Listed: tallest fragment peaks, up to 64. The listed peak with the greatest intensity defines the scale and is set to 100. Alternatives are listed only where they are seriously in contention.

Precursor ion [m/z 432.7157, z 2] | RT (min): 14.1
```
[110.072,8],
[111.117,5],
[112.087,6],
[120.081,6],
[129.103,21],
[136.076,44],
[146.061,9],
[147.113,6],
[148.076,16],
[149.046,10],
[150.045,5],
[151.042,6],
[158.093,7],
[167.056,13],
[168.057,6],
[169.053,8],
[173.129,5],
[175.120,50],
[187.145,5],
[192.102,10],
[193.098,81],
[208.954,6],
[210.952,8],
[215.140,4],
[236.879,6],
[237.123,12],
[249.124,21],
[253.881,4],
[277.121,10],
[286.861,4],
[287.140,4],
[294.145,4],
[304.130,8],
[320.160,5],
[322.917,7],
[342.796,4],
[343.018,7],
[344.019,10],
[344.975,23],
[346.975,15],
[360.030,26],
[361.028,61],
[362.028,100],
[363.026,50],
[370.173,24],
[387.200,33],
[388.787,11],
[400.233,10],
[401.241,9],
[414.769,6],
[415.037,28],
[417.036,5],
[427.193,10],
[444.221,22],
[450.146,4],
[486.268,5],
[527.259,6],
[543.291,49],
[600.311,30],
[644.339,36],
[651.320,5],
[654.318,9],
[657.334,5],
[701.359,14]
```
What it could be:
- [Carbamidomethyl]-YTGVPDR 0.65
- YTGVPD[Carbamidomethyl]R 0.05
Positional isomers that this scan does not fully resolve.
Measured neutral mass: 863.417 Da
Interpreted peaks for the leading candidate: 112.09 imm(R-NH3), 136.08 imm(Y), 158.09 y1-NH3, 175.12 y1, 193.10 a1, 294.15 a2, 304.13 b2-H2O, 370.17 y3-NH3, 387.20 y3, 486.27 y4, 543.29 y5, 644.34 y6

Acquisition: The proteins had been digested by trypsin. MS2 spectra: HCD, acquired on Orbitrap Fusion Lumos.